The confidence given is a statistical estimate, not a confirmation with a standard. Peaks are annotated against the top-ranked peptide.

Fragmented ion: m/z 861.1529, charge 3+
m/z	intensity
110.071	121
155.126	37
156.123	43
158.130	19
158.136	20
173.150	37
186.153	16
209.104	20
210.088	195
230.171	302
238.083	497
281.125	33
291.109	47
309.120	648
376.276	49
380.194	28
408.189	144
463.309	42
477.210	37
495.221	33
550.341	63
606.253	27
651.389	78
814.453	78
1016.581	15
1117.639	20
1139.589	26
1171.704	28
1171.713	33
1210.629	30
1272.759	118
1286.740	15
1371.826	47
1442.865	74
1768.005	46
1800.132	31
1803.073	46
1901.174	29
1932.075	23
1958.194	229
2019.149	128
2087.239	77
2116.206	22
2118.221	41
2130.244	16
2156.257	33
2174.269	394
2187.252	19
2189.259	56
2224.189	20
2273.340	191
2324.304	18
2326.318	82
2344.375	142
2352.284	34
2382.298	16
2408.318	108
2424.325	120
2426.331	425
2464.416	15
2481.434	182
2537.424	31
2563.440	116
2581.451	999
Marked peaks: y1 +K(tmt) 376.276 | y2 +S 463.309 | y3 +S 550.341 | y4 +T 651.389 | y5 +Y 814.453 | y6 +K(tmt) 1171.713 | y7 +T 1272.759 | y8 +V 1371.826 | y9 +A 1442.865 | b8 1139.589 | b9 +A 1210.629 | b12 +VTK(tmt) 1768.005 | precursor 2581.451 | imm(H) 110.071 | whole tag 230.171
Matches:
#1 (tmt)-HAVSEGTK(succ)AVTK(tmt)YTSSK(tmt), probability 0.35

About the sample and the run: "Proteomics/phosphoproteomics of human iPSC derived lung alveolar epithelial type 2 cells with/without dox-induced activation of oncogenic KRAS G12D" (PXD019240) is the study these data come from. The sample was taken from Homo sapiens. The sample: strain: iPSC line with NKX2-1 GFP and SFTPC tdTomato reporters; material: iPSC-derived alveolar epithelial type 2 cells; genotype: doxycycline-inducible KRAS G12D in AAVS1; extract: whole proteome; tmt mix: doxycycline vs vehicle. Protein cleavage by trypsin. MS used: Q Exactive HF-X. Note that fragments of known charge are reported as if singly charged.